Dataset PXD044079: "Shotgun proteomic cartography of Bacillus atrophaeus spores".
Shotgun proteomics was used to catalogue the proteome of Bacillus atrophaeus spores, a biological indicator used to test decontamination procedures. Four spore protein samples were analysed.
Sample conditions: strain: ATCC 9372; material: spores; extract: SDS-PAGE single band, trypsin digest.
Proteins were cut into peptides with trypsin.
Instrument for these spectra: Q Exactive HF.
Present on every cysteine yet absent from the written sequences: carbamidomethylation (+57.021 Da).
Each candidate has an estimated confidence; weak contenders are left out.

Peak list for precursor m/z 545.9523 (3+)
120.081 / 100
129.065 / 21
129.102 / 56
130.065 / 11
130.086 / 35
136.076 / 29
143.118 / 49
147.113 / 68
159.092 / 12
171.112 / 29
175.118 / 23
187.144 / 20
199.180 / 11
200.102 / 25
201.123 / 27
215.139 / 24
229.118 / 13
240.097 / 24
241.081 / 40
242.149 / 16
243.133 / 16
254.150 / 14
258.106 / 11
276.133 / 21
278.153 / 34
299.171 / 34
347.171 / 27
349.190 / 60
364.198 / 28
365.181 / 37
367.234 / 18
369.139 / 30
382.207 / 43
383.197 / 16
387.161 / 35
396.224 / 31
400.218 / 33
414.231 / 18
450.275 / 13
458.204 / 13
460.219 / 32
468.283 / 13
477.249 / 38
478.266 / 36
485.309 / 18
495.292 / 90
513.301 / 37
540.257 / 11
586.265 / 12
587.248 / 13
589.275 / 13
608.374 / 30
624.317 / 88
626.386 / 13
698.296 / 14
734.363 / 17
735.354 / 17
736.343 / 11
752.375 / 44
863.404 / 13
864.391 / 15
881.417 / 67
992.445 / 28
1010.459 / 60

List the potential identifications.
  QAVTIIEEQFQAMK | secure, 99%

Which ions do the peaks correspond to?
147.113  y1
278.153  y2
349.190  y3
477.249  y4
624.317  y5
752.375  y6
881.417  y7
1010.459  y8
200.102  b2
299.171  b3
400.218  b4
513.301  b5
626.386  b6
129.102  y1-H2O
130.086  y1-NH3
460.219  y4-NH3
735.354  y6-NH3
863.404  y7-H2O
864.391  y7-NH3
992.445  y8-H2O
382.207  b4-H2O
495.292  b5-H2O
608.374  b6-H2O
485.309  a5
143.118  int AV-CO
171.112  int AV
187.144  int TI-CO
201.123  int VT
215.139  int TI
240.097  int EQ-H2O
243.133  int IE
258.106  int EQ
276.133  int QF
347.171  int FQA
120.081  imm F

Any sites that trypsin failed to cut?
Missed sites: 0.

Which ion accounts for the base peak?
The peak at m/z 120.081 belongs to imm F, i.e. the immonium ion of phenylalanine.